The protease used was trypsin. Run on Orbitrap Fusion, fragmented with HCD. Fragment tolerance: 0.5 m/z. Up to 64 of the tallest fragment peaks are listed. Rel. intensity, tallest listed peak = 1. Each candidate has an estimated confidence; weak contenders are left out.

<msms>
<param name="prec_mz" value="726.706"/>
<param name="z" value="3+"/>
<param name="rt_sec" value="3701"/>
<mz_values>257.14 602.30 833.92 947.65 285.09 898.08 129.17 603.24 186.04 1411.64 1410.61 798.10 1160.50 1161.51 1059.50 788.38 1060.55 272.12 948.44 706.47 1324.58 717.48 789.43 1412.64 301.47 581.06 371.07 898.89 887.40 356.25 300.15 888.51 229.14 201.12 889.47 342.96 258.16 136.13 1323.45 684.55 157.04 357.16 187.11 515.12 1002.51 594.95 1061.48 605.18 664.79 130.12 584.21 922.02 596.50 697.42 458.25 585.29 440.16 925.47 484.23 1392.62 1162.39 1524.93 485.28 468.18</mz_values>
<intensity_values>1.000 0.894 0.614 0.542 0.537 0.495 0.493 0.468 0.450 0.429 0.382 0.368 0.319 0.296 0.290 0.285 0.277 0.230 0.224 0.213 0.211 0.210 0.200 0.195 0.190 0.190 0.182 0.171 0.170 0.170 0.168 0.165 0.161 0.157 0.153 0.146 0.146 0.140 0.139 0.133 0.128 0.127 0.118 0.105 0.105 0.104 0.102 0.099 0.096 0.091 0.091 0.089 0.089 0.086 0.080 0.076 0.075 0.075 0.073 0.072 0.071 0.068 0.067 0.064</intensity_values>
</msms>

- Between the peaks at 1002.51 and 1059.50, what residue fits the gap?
  Subtraction gives 56.99, which matches the residue mass of glycine (G) (57.02).

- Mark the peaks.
  257.14 [a4 or b6^2], 602.30 [y5], 833.92 [y16^2], 947.65 [y18^2], 285.09 [b4], 898.08 [y17^2], 129.17 [b2 or y1-H2O], 603.24 [y5+i], 186.04 [b3], 1410.61 [y13], 798.10 [y15^2], 1160.50 [y11], 1161.51 [y11+i], 1059.50 [y10], 788.38 [y7], 717.48 [y6], 581.06 [y11^2], 887.40 [y8], 136.13 [Imm-Y], 1002.51 [y9], 584.21 [b7], 1392.62 [y13-H2O]

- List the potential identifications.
  AGGVVEAAISYTGDVADPTRTK (prob. 99%)

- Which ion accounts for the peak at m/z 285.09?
  The annotation at m/z 285.09 is b4, which stands for the first 4 residues (AGGV), charge 1+.